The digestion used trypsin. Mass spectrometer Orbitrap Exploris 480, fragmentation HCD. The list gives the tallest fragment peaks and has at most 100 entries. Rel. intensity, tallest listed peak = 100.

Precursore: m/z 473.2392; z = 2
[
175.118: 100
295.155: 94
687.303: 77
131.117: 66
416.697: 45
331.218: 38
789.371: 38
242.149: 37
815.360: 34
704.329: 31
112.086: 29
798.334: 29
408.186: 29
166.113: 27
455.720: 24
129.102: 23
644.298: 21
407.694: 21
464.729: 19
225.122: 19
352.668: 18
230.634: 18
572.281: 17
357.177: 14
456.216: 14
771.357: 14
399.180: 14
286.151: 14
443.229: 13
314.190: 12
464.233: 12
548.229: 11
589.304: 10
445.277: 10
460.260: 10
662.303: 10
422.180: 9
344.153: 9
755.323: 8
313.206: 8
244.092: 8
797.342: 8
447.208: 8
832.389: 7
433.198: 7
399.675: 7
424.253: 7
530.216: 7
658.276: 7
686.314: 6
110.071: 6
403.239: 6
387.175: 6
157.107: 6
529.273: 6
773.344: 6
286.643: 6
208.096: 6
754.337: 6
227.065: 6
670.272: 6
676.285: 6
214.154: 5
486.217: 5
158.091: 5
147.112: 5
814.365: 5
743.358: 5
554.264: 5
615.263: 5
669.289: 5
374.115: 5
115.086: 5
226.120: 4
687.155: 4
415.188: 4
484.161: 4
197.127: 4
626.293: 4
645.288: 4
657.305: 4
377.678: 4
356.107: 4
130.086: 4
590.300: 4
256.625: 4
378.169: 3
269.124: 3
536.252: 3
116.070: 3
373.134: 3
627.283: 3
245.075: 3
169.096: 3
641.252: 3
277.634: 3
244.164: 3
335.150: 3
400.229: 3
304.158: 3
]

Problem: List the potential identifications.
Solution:
#1 LQDEERR (prob. 99%)

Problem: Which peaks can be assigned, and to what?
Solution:
imm R-NH3 112.086
y_1-H2O+ 157.107
y_1-NH3+ 158.091
y_1+ 175.118
a_2+ 214.154
b_2-NH3+ 225.122
internal DE-H2O 227.065
b_2+ 242.149
internal QD 244.092
internal DE 245.075
y_4-H2O++ 286.151
y_4-NH3++ 286.643
y_4++ 295.155
y_2-H2O+ 313.206
y_2-NH3+ 314.190
y_2+ 331.218
y_5-NH3++ 344.153
y_5++ 352.668
internal DEE-H2O 356.107
b_3+ 357.177
internal QDE 373.134
internal DEE 374.115
y_6-H2O++ 407.694
y_6-NH3++ 408.186
internal EER 415.188
y_6++ 416.697
y_3-NH3+ 443.229
y_3+ 460.260
precursor-H2O++ 464.233
precursor-NH3++ 464.729
b_4+ 486.217
internal DEER 530.216
y_4-NH3+ 572.281
y_4+ 589.304
b_5+ 615.263
y_5-H2O+ 686.314
y_5-NH3+ 687.303
y_5+ 704.329
b_6-NH3+ 754.337
b_6+ 771.357
y_6-NH3+ 815.360
y_6+ 832.389

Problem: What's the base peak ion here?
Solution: The m/z 175.118 peak is y_1+, meaning the last residue (R), charge 1+.